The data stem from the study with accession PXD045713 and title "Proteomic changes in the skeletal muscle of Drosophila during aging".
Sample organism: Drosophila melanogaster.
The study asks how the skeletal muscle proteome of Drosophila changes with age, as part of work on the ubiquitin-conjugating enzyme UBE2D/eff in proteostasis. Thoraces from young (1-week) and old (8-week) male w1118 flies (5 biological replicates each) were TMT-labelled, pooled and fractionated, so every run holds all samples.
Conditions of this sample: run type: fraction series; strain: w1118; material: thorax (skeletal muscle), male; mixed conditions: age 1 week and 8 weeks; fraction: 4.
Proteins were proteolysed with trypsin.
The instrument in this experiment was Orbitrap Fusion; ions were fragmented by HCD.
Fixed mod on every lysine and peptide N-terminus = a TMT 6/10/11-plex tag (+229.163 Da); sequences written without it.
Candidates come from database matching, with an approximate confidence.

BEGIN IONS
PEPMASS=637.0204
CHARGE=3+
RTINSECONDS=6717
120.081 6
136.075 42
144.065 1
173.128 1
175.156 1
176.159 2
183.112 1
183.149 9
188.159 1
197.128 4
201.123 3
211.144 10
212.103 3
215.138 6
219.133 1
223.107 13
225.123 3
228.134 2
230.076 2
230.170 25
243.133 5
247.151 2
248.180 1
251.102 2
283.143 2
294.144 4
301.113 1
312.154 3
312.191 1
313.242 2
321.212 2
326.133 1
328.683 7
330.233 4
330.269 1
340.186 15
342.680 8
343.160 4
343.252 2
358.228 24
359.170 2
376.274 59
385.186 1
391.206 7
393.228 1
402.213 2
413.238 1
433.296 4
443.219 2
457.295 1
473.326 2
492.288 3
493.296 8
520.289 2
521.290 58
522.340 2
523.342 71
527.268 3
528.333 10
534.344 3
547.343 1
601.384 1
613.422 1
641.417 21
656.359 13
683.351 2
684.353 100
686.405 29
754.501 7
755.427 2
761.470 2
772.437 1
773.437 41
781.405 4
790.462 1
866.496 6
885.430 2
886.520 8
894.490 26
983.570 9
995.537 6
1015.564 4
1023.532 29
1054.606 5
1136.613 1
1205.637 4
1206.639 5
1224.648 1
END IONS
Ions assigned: 376.274 (y1 +K); 523.342 (y2 +F); 686.405 (y3 +Y); 773.437 (y4 +S); 886.520 (y5 +I); 1015.564 (y6 +E); 358.228 (b1 +Q); 521.290 (b2 +Y); 684.353 (b3 +Y); 781.405 (b4 +P); 894.490 (b5 +L); 1023.532 (b6 +E); 1136.613 (b7 +I); 755.427 (y4-H2O); 1205.637 (b8-H2O); 330.233 (a1); 493.296 (a2); 656.359 (a3); 866.496 (a5); 995.537 (a6); 173.128 (internal-IS-CO); 183.112 (internal-IS-H2O); 183.149 (internal-PL-CO); 201.123 (internal-IS); 211.144 (internal-PL); 215.138 (internal-LE-CO); 223.107 (internal-SY-CO); 225.123 (internal-LE-H2O); 243.133 (internal-LE); 251.102 (internal-SY); 340.186 (internal-PLE); 120.081 (F immonium); 136.075 (Y immonium); 230.170 (intact tag); 1206.639 (b8-H2O+i)
First choice: QYYPLEISYFK
Conf.: 99%
Competing matches: none close
PTMs: only the fixed ones | Calculated mass: 1908.0439 Da | Precursor error: -2.4 ppm | Share of listed intensity explained: 80% | Backbone bonds with an ion: 10 of 10 | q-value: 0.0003 | Protein match: COP9 signalosome complex subunit 5 (CSN5, Q9XZ58) | Residues: 217-227 | Taxon: Drosophila melanogaster | Neutral mass: 1908.039 Da